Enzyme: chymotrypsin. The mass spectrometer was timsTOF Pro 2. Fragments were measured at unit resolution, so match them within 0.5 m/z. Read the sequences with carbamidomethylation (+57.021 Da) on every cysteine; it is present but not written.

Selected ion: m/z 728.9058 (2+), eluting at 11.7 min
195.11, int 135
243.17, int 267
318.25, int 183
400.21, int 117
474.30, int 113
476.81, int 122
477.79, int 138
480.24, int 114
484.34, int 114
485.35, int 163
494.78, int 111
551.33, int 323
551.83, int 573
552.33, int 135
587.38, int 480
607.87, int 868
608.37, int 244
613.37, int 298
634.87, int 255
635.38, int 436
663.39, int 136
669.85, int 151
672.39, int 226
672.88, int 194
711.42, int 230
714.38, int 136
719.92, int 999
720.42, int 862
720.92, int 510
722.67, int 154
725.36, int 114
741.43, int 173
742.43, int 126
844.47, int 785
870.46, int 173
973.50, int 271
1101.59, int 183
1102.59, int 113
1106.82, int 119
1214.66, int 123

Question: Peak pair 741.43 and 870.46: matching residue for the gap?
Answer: The observed gap, 129.03, agrees with the residue mass of glutamate (E), 129.04.

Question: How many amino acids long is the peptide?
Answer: The peptide has 12 residues.

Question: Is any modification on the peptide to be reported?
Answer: No modification to report.

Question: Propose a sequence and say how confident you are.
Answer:
#1 EILKEQENRKGL, 98%

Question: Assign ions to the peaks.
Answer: y5 587.38, y7 844.47, y8 973.50, y9 1101.59, y9^2 551.33, y10 1214.66, y10^2 607.87, b2 243.17, b4 484.34, b5 613.37, b6 741.43, b7 870.46, b10^2 634.87, b11^2 663.39, precursor-H2O^2 719.92, y9 isotope 1102.59

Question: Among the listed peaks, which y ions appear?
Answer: y5, y7, y8, y9 and y10.

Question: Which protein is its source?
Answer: Parkinson disease protein 7 (PARK7, Q99497), residues 90 to 101.